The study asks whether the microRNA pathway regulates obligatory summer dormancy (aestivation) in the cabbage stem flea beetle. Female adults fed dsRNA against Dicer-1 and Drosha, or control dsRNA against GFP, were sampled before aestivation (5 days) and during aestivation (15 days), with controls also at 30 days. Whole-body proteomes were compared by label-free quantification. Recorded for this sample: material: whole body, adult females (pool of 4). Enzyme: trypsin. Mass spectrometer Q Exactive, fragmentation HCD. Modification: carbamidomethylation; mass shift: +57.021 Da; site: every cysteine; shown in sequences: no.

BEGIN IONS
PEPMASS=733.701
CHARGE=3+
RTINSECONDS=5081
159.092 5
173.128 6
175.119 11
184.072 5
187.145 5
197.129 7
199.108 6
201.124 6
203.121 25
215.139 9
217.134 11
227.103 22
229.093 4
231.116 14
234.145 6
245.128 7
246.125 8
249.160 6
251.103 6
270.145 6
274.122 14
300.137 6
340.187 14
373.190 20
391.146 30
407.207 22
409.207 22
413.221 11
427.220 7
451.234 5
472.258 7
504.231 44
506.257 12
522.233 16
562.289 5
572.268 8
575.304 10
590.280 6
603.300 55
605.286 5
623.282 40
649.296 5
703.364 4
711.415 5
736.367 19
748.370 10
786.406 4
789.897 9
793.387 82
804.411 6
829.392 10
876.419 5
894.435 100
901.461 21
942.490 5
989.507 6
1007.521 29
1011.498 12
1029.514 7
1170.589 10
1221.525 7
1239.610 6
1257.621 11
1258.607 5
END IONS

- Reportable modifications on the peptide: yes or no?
  No modifications to list.

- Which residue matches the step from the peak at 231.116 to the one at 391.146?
  Gap 160.030: cysteine (C) with carbamidomethylation, residue mass 160.031.

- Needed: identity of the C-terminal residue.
  R, that is, arginine.

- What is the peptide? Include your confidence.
  MVCLVPEISYLTGLTDTMR [firm]

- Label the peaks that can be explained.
  173.128: internal IS-CO
175.119: y1
187.145: internal LT-CO
197.129: internal VP
199.108: internal PE-CO
201.124: internal IS
203.121: a2
215.139: internal LT
227.103: internal PE
231.116: b2
246.125: internal CL-CO
251.103: internal SY
274.122: internal CL
340.187: internal PEI
373.190: internal VCL
391.146: b3
407.207: y3
427.220: internal PEIS
472.258: internal VCLV
504.231: b4
522.233: y4
575.304: a5
590.280: internal PEISY
603.300: b5
623.282: y5
703.364: internal PEISYL
736.367: y6
789.897: y14-H2O 2+
793.387: y7
829.392: b7
876.419: y8-H2O
894.435: y8
989.507: y9-H2O
1007.521: y9
1011.498: b9-H2O
1029.514: b9
1170.589: y10
1239.610: y11-H2O
1257.621: y11

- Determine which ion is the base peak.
  The peak at m/z 894.435 is assigned to y8, which represents the last 8 residues (TGLTDTMR), charge 1+.